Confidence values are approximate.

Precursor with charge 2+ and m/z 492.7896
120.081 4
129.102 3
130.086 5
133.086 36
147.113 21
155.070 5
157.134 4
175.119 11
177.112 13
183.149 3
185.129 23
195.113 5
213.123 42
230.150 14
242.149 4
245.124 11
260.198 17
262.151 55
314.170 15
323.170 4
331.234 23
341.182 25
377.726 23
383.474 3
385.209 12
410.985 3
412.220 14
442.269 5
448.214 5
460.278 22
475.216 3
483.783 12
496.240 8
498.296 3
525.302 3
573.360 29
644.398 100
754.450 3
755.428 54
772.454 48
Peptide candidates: {"[Formyl]-ALQALEALK": "good"}
Mods: formylation on the N-terminus
Mass error: -0.5 ppm
Matched intensity: 74%
Observed mass: 983.565 Da
Peaks accounted for: 147.113 y1 +K, 260.198 y2 +L, 331.234 y3 +A, 460.278 y4 +E, 573.360 y5 +L, 644.398 y6 +A, 772.454 y7 +Q, 213.123 b2 +[Formyl]-AL, 341.182 b3 +Q, 412.220 b4 +A, 525.302 b5 +L, 129.102 y1-H2O, 130.086 y1-NH3, 442.269 y4-H2O, 754.450 y7-H2O, 755.428 y7-NH3, 377.726 y7-H2O++, 195.113 b2-H2O, 323.170 b3-H2O, 185.129 a2, 483.783 p-H2O++, 242.149 int(LQ), 314.170 int(ALE), 385.209 int(ALEA)

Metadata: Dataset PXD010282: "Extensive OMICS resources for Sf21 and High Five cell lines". Organisms in this study: Spodoptera frugiperda and Trichoplusia ni. Proteolysis: trypsin. Fragment peaks have been charge-reduced to 1+ wherever their charge could be determined.